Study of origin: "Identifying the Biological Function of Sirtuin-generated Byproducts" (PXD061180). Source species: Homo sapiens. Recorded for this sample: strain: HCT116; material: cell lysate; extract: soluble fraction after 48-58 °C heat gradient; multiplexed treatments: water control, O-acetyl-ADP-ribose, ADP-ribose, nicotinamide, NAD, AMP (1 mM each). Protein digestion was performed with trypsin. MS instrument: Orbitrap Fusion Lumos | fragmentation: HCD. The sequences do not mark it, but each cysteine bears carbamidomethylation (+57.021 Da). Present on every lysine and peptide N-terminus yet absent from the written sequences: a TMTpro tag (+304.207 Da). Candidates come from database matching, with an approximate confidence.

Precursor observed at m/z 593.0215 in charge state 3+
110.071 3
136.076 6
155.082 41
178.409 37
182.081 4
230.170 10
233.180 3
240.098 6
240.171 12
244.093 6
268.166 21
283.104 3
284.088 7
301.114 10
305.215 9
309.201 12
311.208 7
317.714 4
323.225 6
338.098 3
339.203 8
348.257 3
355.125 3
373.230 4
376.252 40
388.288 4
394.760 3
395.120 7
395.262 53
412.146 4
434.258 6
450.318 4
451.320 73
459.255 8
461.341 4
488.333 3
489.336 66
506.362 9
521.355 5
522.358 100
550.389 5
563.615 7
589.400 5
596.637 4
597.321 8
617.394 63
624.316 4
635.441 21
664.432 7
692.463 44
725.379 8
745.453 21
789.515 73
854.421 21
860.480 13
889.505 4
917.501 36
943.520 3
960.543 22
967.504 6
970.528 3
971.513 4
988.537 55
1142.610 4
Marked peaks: y1 +K = 451.320 | y2 +A = 522.358 | y3 +I = 635.441 | y4 +G = 692.463 | y5 +P = 789.515 | y5++ = 395.262 | b1 +A = 376.252 | b2 +L = 489.336 | b3 +Q = 617.394 | b4 +Q = 745.453 | b5 +N(+0.98) = 860.480 | b6 +G = 917.501 | b7 +A = 988.537 | b9 +PG = 1142.610 | b7-H2O = 970.528 | b7-NH3 = 971.513 | a1 = 348.257 | a2 = 461.341 | a3 = 589.400 | a6 = 889.505 | a7 = 960.543 | int. PG = 155.082 | int. QN(+0.98) = 244.093 | int. PGI = 268.166 | int. QN(+0.98)G = 301.114 | int. APGI = 339.203 | cleaved tag = 305.215
Possible identities:
- ALQQN(+0.98)GAPGIAK	confident, 99%
Modifications: deamidation on N5
Monoisotopic mass: 1776.0391 Da
Error: +2.0 ppm
Source protein: Very long chain fatty acid elongase 1 (ELOVL1, Q9BW60)
Location: 264-275
Organism: Homo sapiens
Precursor neutral mass: 1776.043 Da
Order not shown by the fragments: none